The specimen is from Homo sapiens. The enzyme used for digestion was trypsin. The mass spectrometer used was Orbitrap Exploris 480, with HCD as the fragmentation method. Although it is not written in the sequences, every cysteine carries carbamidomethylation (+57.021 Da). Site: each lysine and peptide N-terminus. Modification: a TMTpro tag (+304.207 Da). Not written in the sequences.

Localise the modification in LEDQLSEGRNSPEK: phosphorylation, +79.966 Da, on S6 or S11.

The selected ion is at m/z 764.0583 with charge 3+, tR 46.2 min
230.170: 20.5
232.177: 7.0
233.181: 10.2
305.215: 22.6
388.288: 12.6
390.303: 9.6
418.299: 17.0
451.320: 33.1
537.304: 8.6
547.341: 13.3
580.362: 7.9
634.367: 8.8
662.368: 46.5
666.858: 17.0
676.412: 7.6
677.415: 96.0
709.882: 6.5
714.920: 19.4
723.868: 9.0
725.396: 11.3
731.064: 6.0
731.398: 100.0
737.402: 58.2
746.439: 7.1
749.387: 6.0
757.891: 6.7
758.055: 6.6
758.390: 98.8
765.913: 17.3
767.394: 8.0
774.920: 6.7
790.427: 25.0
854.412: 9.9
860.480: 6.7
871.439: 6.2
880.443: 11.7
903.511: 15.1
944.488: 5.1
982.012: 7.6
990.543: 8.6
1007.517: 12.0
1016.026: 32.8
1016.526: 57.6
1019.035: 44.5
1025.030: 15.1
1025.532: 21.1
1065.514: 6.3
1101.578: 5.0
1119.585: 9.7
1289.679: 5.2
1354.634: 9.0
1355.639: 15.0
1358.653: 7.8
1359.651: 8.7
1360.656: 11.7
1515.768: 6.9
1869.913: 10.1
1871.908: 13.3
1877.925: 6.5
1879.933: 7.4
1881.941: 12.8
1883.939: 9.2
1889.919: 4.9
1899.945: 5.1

So it is S11: LEDQLSEGRNS[Phospho]PEK. A fit to b9++ at 666.858, b6 at 990.543 and b7 at 1119.585 is obtained with S11 and not with S6.

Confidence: secure
Fragment assignments:
  451.320 y1
  580.362 y2
  677.415 y3
  418.299 b1
  547.341 b2
  662.368 b3
  790.427 b4
  903.511 b5
  990.543 b6
  1119.585 b7
  666.858 b9++
  746.439 y4-H3PO4
  860.480 y5-H3PO4
  537.304 y7-H3PO4++
  1289.679 y9-H3PO4
  765.913 y11-H3PO4++
  1101.578 b7-H2O
  1515.768 b11-H3PO4
  871.439 b13-H3PO4++
  390.303 a1
  634.367 a3
  731.398 parent-H3PO4+++
  758.055 parent-H2O+++
  305.215 intact tag